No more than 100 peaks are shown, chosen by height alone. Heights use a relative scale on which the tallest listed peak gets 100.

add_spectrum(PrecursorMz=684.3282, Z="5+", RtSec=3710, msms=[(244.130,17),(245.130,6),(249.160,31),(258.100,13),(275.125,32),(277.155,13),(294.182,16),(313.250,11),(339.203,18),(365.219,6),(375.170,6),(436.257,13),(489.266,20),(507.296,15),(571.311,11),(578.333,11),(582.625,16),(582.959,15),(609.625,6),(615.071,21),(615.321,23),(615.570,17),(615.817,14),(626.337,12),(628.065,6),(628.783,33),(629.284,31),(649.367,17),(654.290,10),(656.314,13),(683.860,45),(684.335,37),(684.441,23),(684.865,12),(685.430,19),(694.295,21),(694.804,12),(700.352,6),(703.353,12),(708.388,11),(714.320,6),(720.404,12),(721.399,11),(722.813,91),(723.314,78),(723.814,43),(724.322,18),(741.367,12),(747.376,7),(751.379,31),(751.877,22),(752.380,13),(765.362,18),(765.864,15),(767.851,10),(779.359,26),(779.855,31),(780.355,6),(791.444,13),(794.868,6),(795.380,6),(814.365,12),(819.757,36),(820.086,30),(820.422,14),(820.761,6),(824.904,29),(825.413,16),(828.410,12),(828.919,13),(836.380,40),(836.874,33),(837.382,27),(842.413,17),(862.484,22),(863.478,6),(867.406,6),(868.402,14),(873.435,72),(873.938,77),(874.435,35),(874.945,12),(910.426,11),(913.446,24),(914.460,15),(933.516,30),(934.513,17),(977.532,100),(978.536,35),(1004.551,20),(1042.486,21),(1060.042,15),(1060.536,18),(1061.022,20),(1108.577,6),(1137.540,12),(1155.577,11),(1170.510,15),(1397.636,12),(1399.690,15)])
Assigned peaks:
ion	m/z
b13(2+)	722.813
b13(2+)+i	723.314
y19(2+)+i	873.938
y19(2+)	873.435
b13(2+)+2i	723.814
b15(2+)	836.380
y19(2+)+2i	874.435
b11(2+)	628.783
b15(2+)+i	836.874
b2	275.125
b11(2+)+i	629.284
y17(2+)	751.379
b14(2+)+i	779.855
y11	933.516
y18(2+)	824.904
b15(2+)+2i	837.382
b14(2+)	779.359
y10	862.484
y17(2+)+i	751.877
b12(2+)	694.295
y12	1004.551
b13(2+)+3i	724.322
y11+i	934.513
y7	649.367
y19(3+)	582.625
y2	294.182
y5	507.296
y19(3+)+i	582.959
y4	436.257
y2-17	277.155
y9	791.444
y17(2+)+2i	752.380
y8	720.404
y19(2+)+3i	874.945
y6	578.333
y13(2+)	571.311
y3	365.219
int. PF	245.130
b14(2+)+2i	780.355
Peptide candidates: {"HHEMPNREPAGMGLNPFGDSTHAAAAAAAAAAFK at M+1": "fairly confident"}
Molecular formula: C147H222N46O45S2
Bonds covered: 20 of 33
Protein match: Zinc finger protein ZIC 3 (ZIC3, O60481)
Protein positions: 24-57
Residues whose order the peaks leave open: E3-G11, G18-T21, F33-K34

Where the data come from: Sample organism: Homo sapiens. Experimental condition: strain: U2OS; treatment: hydroxyurea; time: 24 h; extract: His10-SUMO-2 conjugate purification (denaturing). Proteins were cut into peptides with trypsin. The experiment used HCD for fragmentation.